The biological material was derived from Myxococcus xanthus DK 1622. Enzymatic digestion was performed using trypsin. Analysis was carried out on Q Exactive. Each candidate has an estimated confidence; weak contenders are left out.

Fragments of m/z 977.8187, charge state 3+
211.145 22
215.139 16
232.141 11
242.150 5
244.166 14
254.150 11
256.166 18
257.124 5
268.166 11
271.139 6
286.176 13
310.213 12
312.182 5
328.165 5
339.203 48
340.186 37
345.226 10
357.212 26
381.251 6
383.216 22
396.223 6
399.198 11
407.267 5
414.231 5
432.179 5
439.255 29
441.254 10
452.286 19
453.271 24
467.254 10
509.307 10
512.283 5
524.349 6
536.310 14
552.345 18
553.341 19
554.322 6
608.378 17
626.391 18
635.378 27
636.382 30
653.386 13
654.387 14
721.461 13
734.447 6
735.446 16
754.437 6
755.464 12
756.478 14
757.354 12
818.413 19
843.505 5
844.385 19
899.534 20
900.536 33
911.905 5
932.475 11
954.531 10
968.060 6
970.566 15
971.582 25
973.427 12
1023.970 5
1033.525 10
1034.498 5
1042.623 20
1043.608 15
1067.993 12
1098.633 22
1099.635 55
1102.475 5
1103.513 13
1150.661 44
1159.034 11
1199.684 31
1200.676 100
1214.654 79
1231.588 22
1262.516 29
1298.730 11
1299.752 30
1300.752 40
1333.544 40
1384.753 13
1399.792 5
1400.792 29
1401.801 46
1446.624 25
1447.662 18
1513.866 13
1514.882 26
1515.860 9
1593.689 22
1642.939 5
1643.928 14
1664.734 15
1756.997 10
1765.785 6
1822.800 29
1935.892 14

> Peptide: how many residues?
Length: 29 residues.

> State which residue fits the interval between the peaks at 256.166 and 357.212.
The interval measures 101.046 and matches threonine (T), residue mass 101.048.

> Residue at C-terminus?
Residue: arginine (R).

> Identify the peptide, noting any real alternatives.
  AALTLGAQAAQLGTAFLAC(+57.02)EESGTTDAHR [99%]

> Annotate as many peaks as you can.
242.15 internal LGA; 256.17 b3; 257.12 internal GAQ; 268.17 internal ALT-H2O; 271.14 internal AQA; 286.18 internal ALT; 312.18 y2; 339.20 b4-H2O; 357.21 b4; 383.22 y3; 399.20 internal QAAQ; 452.29 b5-H2O; 509.31 b6-H2O; 757.35 y7; 844.39 y8; 911.91 y17²⁺; 973.43 y9; 1023.97 y19-NH3²⁺; 1067.99 y20²⁺; 1102.48 y10; 1103.51 y21²⁺; 1159.03 y22-NH3²⁺; 1231.59 y24²⁺; 1262.52 y11; 1333.54 y12; 1446.62 y13; 1593.69 y14; 1664.73 y15; 1765.79 y16; 1822.80 y17; 1935.89 y18

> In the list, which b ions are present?
b3 and b4.